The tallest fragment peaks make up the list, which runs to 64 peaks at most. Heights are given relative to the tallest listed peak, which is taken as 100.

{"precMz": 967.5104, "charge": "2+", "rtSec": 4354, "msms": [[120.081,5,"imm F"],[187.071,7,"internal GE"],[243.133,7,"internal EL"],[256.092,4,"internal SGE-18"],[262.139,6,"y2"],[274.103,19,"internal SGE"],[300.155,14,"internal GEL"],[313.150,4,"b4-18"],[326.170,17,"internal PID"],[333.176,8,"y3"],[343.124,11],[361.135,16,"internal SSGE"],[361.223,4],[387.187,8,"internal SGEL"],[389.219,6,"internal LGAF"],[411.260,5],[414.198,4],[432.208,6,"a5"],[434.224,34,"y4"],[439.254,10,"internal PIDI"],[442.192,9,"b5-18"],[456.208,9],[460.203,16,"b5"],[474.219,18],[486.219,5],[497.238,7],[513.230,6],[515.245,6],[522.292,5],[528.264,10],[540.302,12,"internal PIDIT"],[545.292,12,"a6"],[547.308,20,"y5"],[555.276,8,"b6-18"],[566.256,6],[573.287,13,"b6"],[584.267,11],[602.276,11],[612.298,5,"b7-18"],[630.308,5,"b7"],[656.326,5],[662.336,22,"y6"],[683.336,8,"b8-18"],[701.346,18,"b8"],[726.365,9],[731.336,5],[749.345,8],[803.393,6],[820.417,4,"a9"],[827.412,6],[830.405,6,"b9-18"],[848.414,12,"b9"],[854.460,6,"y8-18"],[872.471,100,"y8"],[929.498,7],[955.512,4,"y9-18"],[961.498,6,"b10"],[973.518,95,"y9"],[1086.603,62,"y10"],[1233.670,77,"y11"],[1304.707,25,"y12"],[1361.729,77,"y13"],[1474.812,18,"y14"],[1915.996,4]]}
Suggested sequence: VSSGELGAFITPIDITADK, probability 99%
Elemental formula: C86H140N20O30 | Calculated monoisotopic mass: 1933.0044 Da | Error: +0.9 ppm | Explained intensity: 83% | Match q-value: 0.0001 | Measured neutral mass: 1933.006 Da | Stretches of unproven order: V1-E5, P12-I13, D18-K19

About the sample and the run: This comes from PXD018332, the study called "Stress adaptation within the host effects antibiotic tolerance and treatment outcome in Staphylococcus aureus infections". The biological source of the sample is Staphylococcus aureus. The digestion used trypsin. Instrument: Q Exactive.